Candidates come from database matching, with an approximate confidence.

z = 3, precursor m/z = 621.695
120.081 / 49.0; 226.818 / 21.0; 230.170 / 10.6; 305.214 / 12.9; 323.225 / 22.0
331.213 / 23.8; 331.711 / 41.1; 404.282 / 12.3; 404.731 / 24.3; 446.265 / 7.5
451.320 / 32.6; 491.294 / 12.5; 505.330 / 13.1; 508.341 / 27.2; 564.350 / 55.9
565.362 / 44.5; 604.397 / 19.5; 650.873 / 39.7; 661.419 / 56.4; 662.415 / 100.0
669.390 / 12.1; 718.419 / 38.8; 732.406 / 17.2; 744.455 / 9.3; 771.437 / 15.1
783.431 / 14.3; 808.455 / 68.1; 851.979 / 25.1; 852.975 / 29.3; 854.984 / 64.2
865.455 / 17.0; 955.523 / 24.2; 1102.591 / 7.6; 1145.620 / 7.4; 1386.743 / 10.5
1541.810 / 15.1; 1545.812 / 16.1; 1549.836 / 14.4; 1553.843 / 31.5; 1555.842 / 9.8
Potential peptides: {"[TMTpro]-VTVGM[Oxidation]FFVPGGK[TMTpro]": "near certain, 99%"}
PTMs: a TMTpro tag on the N-terminus, oxidation on M5 and a TMTpro tag on K12
Monoisotopic mass: 1862.0621 Da
Explained intensity: 49%
Bonds covered: 11 of 11
Source protein: Tail-specific protease (prc, Q6MP94)
Location: 501-512
Observed mass: 1862.063 Da
Ion assignments:
immonium F: 120.08
whole tag: 305.21
y(4)++: 331.71
b(1): 404.28
y(6)-NH3++: 446.27
y(1): 451.32
b(2): 505.33
y(2): 508.34
y(3): 565.36
b(3): 604.40
b(4): 661.42
y(4): 662.42
y(5)-NH3: 744.46
b(5): 808.46
b(6): 955.52
b(7): 1102.59

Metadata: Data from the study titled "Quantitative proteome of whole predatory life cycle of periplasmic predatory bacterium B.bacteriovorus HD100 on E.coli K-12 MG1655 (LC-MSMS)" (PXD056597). The sample under study is from Bdellovibrio bacteriovorus HD100. Sample conditions: strain: HD100 and K-12 MG1655; material: cell pellet; genotype: wild type; medium: Ca/HEPES buffer. The peptides come from proteins digested with trypsin. Instrument for these spectra: Orbitrap Fusion Lumos.